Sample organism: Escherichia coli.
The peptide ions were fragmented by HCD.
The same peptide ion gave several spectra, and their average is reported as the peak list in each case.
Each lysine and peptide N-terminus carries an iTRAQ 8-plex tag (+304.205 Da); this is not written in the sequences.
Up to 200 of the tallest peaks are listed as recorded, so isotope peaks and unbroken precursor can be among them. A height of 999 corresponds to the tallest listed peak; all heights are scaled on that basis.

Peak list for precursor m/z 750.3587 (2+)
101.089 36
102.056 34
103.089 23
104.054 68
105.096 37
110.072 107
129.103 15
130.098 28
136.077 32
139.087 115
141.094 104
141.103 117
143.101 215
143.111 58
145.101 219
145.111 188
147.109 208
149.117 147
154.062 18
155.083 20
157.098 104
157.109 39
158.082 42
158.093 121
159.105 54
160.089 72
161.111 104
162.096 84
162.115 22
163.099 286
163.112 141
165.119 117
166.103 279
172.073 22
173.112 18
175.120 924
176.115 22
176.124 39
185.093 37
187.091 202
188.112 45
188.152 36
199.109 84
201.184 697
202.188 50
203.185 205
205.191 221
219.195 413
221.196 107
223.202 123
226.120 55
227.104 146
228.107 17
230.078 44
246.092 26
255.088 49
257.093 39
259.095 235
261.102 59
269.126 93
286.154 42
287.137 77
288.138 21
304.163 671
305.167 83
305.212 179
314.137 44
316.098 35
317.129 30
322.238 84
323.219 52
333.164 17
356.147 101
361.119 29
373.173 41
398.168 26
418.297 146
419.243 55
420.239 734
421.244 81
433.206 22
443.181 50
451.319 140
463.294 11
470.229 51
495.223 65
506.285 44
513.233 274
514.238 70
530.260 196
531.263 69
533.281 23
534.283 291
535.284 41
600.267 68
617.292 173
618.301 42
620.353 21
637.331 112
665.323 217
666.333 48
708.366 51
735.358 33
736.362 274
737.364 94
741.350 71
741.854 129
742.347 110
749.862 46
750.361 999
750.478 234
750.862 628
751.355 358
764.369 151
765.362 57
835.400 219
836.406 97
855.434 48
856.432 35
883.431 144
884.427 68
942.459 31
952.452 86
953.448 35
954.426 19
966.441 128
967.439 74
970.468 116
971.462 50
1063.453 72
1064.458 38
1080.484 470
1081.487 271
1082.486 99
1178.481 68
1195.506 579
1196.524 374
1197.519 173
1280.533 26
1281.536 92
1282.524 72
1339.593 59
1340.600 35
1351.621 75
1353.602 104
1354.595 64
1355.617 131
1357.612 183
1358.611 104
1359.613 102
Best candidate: DNMAFSPEER
ID confidence: confident, 99%
Molecular formula: C56[13C]7H98N17[15N]O22S; Protein: Protein translocase subunit SecA (secA, P10408); Organism: Escherichia coli
Labelled peaks: Imm-E at 102.056; Imm-M at 104.054; int SP-CO at 157.098; y1-H2O at 157.109; y1-NH3 at 158.093; y1 at 175.120; y1+i at 176.124; int SP at 185.093; int PE-CO at 199.109; int PE at 227.104; int PE+i at 228.107; int NM at 246.092; int EE at 259.095; y2-H2O at 286.154; y2-NH3 at 287.137; y2-NH3+i at 288.138; y2 at 304.163; y2+i at 305.167; tag ion at 305.212; int SPE at 314.137; int NMA at 317.129; int PEE at 356.147; b1 at 420.239; b1+i at 421.244; y3 at 433.206; int SPEE at 443.181; a2 at 506.285; y4-NH3 at 513.233; y4-NH3+i at 514.238; y4 at 530.260; y4+i at 531.263; b2 at 534.283; b2+i at 535.284; y5-NH3 at 600.267; y5 at 617.292; y5+i at 618.301; a3 at 637.331; b3 at 665.323; b3+i at 666.333; a4 at 708.366; b4 at 736.362; b4+i at 737.364; precursor-H2O^2 at 741.350; precursor-NH3^2 at 741.854; precursor-NH3^2+i at 742.347; precursor^2 at 750.361; precursor^2+i at 750.862; precursor^2+2i at 751.355; y6 at 764.369; y6+i at 765.362; y7 at 835.400; y7+i at 836.406; a5 at 855.434; a5+i at 856.432; b5 at 883.431; b5+i at 884.427; a6 at 942.459; b6-H2O at 952.452; b6-H2O+i at 953.448; y8 at 966.441; y8+i at 967.439; b6 at 970.468; b6+i at 971.462; y9-NH3 at 1063.453; y9-NH3+i at 1064.458; y9 at 1080.484; y9+i at 1081.487; y9+2i at 1082.486